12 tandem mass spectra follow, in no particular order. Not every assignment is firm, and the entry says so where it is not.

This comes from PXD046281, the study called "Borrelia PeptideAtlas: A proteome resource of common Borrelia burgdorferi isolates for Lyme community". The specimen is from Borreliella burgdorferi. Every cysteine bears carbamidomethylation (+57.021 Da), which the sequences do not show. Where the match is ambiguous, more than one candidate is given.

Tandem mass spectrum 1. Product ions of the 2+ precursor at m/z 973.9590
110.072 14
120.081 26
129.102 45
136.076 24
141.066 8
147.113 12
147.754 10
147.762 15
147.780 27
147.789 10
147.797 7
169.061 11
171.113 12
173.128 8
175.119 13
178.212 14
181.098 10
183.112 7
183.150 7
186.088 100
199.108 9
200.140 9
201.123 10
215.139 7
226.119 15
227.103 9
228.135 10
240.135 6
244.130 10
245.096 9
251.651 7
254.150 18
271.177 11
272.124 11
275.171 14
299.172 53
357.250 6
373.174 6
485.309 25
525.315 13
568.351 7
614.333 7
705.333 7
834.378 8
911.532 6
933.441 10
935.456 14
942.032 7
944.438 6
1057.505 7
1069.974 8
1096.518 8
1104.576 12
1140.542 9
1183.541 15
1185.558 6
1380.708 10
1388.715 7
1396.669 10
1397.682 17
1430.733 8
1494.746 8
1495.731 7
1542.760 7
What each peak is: nothing assigned
Putative IDs: no peptide assigned

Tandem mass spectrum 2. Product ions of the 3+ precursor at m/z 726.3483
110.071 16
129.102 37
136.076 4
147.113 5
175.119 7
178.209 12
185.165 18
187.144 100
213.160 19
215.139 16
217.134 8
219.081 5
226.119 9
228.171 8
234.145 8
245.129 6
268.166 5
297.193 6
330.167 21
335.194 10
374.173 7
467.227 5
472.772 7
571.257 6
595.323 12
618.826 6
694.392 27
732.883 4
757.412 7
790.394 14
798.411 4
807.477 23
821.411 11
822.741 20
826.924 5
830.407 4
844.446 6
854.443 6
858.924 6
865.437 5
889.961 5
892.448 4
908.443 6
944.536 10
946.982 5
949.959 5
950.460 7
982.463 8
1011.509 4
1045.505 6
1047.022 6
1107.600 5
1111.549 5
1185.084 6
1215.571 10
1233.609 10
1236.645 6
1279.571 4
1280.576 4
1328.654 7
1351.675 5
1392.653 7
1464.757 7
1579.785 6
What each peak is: 110.071 is H immonium; 129.102 is y1-H2O; 147.113 is y1; 187.144 is a2; 215.139 is b2; 226.119 is int. GPA; 234.145 is y2; 268.166 is int. PAV; 330.167 is b3; 335.194 is y3; 757.412 is y7-CH4SO; 798.411 is y15-CH4SO++; 821.411 is y7; 826.924 is y16-CH4SO++; 830.407 is y15++; 844.446 is y8-CH4SO; 858.924 is y16++; 908.443 is y8; 1045.505 is y9; 1215.571 is y11-CH4SO; 1279.571 is y11; 1280.576 is y11 isotope; 1328.654 is y12-CH4SO; 1392.653 is y12
Putative IDs:
- TIDMGPAVISM(+15.99)HSPM(+15.99)EITSK, almost certain
Modified residues: oxidation on M11 and oxidation on M15

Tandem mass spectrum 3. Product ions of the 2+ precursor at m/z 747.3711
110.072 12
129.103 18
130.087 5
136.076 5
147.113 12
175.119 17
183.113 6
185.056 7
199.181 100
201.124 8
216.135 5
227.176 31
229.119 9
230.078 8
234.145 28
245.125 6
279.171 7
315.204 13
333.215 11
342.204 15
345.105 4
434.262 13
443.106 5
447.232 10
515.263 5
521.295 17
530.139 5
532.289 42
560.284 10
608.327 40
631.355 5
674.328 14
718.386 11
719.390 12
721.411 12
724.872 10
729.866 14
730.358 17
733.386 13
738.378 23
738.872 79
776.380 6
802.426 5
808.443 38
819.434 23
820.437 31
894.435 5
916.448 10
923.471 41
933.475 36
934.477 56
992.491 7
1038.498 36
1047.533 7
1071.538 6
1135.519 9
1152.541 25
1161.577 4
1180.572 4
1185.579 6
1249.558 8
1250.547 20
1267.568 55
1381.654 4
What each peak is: nothing assigned
Putative IDs: no reliable match

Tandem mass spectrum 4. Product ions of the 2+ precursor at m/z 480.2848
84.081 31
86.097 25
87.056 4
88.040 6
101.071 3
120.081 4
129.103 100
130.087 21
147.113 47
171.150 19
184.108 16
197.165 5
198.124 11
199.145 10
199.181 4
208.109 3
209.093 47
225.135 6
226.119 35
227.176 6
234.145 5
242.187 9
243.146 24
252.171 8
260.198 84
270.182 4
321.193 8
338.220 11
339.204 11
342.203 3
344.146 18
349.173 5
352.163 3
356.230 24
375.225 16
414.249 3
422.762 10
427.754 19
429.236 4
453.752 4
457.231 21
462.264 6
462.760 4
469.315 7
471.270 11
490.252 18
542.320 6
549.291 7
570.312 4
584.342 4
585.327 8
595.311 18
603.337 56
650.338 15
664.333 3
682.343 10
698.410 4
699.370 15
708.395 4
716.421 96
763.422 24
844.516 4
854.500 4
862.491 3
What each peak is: 84.081 is K-NH3 immonium; 86.097 is L/I immonium; 87.056 is a1; 88.040 is D immonium; 129.103 is y1-H2O; 130.087 is y1-NH3; 147.113 is y1; 199.181 is int. LL-CO; 225.135 is b2-H2O; 226.119 is b2-NH3; 227.176 is int. LL; 242.187 is y2-H2O; 243.146 is b2; 260.198 is y2; 338.220 is b3-H2O; 339.204 is b3-NH3; 342.203 is int. LLN(+0.98); 344.146 is int. LN(+0.98)D; 356.230 is b3; 375.225 is y3; 414.249 is y7-NH3++; 422.762 is y7++; 457.231 is int. LLN(+0.98)D; 469.315 is b4; 471.270 is prec-NH3++; 490.252 is y4; 584.342 is b5; 585.327 is y5-H2O; 603.337 is y5; 682.343 is b6-NH3; 698.410 is y6-H2O; 699.370 is b6; 716.421 is y6; 844.516 is y7
Putative IDs:
- NKLLN(+0.98)DLK as its M+1 isotope, almost certain
Modified residues: deamidation on N5

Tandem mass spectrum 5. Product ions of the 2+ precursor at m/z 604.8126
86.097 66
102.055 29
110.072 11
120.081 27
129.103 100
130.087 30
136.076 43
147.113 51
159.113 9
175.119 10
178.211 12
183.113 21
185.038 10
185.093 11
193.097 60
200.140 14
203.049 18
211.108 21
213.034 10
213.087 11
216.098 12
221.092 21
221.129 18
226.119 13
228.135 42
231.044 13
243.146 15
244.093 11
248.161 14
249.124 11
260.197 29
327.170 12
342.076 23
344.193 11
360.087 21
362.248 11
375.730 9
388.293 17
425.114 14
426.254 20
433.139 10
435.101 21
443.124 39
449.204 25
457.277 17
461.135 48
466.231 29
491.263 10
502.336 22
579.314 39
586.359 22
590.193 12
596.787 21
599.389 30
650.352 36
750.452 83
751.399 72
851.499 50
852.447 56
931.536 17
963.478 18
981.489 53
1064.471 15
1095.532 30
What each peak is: nothing assigned
Putative IDs: no peptide assigned

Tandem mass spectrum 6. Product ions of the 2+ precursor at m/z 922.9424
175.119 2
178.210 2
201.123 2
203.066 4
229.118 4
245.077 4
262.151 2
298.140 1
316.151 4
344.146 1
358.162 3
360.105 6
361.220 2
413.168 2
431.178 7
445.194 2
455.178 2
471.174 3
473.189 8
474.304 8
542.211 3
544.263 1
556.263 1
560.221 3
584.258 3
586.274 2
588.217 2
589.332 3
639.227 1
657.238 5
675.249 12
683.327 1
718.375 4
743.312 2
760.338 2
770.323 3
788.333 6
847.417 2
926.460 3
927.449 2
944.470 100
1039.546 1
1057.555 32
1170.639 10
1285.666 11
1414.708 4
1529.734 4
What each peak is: nothing assigned
Putative IDs: none found

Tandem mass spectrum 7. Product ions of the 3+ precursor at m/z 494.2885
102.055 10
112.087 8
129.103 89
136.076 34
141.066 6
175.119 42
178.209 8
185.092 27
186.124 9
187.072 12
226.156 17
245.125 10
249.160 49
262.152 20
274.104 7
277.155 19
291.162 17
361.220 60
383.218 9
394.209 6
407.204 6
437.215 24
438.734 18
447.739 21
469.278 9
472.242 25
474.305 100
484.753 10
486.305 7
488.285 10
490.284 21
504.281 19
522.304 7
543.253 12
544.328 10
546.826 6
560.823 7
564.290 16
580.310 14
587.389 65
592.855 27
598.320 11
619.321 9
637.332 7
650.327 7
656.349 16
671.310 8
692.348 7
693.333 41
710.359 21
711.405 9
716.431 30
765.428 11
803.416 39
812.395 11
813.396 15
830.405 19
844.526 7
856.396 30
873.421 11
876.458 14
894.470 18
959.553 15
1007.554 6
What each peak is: 102.055 is E immonium; 112.087 is R-NH3 immonium; 141.066 is a2; 175.119 is y1; 186.124 is int. GK; 226.156 is int. KP; 245.125 is y2-NH3; 262.152 is y2; 361.220 is y3; 383.218 is b7++; 394.209 is b4; 438.734 is b8-H2O++; 447.739 is b8++; 469.278 is int. KPKD; 474.305 is y4; 488.285 is prec-H2O+++; 504.281 is b9++; 522.304 is b5; 544.328 is y9++; 560.823 is b10++; 587.389 is y5; 592.855 is y10++; 598.320 is int. PKDKE; 619.321 is b6-H2O; 637.332 is b6; 711.405 is int. PKDKEI; 716.431 is y6; 765.428 is b7; 844.526 is y7; 876.458 is b8-H2O; 894.470 is b8; 959.553 is y8; 1007.554 is b9
Putative IDs:
- (-18.01)-EGKPKDKEILVSR, almost certain
Modified residues: cyclisation to pyroglutamate on the N-terminus

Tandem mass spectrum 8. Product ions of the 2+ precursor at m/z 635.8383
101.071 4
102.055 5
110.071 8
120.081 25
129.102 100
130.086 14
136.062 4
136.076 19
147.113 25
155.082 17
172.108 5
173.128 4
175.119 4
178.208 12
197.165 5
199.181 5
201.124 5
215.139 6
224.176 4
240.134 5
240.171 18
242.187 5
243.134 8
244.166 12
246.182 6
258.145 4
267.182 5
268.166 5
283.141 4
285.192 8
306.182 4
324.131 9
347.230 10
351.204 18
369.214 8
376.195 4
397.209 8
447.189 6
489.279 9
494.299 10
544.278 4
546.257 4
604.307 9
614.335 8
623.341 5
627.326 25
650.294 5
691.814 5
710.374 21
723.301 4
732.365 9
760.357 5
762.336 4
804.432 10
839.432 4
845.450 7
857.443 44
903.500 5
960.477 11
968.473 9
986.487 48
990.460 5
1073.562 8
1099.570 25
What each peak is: nothing assigned
Putative IDs: unassigned

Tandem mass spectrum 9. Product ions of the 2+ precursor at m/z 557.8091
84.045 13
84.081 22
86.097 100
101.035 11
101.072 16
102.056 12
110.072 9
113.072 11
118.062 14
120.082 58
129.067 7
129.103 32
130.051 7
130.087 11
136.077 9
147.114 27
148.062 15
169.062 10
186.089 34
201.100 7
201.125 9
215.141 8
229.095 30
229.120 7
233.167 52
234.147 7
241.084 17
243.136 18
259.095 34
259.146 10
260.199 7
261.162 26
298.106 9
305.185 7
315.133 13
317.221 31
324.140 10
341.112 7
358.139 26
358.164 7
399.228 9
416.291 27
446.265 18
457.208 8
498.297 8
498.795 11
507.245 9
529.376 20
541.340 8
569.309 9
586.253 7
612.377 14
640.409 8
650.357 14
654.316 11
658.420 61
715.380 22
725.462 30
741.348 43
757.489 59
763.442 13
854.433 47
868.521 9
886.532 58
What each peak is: 84.045 is E-H2O immonium; 84.081 is K-NH3 immonium; 86.097 is L/I immonium; 102.056 is E immonium; 129.103 is y1-H2O; 130.087 is y1-NH3; 147.114 is y1; 260.199 is y2; 317.221 is y3; 358.164 is int. Q(+0.98)EV; 399.228 is int. EIVG; 416.291 is y4; 529.376 is y5; 640.409 is y6-H2O; 658.420 is y6; 757.489 is y7; 868.521 is y8-H2O; 886.532 is y8
Putative IDs:
- (+42.01)-GQ(+0.98)EVEIVGIK, more likely than not
- (+42.01)-GQEVEIVGIK as its M+1 isotope, less likely

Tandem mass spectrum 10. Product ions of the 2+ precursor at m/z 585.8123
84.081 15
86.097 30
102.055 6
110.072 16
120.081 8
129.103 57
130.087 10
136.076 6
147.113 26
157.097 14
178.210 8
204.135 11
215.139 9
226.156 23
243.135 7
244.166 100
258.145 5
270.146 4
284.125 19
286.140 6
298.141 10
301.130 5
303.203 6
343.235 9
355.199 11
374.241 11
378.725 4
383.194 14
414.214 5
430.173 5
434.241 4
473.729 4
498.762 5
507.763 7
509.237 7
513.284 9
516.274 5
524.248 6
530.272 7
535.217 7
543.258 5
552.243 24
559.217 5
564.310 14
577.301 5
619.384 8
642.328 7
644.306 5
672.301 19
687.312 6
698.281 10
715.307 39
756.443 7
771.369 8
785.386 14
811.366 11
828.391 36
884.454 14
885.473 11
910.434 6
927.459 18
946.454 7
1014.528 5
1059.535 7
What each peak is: 84.081 is K-NH3 immonium; 86.097 is L/I immonium; 102.055 is E immonium; 110.072 is H immonium; 129.103 is y1-H2O; 130.087 is y1-NH3; 136.076 is Y immonium; 147.113 is y1; 226.156 is y2-H2O; 244.166 is y2; 343.235 is y3; 378.725 is y6++; 414.214 is int. HYI; 430.173 is int. EHY; 434.241 is y7-H2O++; 498.762 is y8-H2O++; 507.763 is y8++; 513.284 is int. HYIV; 543.258 is int. EHYI; 559.217 is int. EEHY; 619.384 is y5; 756.443 is y6; 1014.528 is y8
Putative IDs:
- (+42.01)-LEEHYIVPK as its M+1 isotope, highly likely
Modified residues: acetylation on the N-terminus

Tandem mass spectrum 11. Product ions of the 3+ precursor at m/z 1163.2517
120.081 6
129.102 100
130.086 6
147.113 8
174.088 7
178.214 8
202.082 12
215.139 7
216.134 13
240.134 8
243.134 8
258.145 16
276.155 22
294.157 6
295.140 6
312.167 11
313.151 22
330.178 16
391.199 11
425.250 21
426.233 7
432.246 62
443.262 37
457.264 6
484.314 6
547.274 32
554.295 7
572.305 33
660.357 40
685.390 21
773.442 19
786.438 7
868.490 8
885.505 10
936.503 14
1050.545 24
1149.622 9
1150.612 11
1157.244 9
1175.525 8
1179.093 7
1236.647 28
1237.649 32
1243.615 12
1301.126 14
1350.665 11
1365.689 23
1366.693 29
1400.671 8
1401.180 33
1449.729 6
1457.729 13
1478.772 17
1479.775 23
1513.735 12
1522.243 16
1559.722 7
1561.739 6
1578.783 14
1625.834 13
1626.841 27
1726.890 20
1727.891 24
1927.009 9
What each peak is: nothing assigned
Putative IDs: no confident match

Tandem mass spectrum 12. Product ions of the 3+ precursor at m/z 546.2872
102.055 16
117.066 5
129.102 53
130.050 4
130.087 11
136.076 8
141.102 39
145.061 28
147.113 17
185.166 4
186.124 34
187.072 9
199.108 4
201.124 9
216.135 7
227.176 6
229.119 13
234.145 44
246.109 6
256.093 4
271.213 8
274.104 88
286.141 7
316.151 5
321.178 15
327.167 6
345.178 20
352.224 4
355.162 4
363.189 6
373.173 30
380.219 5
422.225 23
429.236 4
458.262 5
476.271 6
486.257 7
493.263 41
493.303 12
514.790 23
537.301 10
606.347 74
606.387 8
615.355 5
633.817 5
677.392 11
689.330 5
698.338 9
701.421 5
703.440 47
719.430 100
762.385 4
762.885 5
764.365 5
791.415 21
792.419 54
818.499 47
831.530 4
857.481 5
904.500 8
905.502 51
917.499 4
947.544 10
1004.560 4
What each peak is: nothing assigned
Putative IDs: unassigned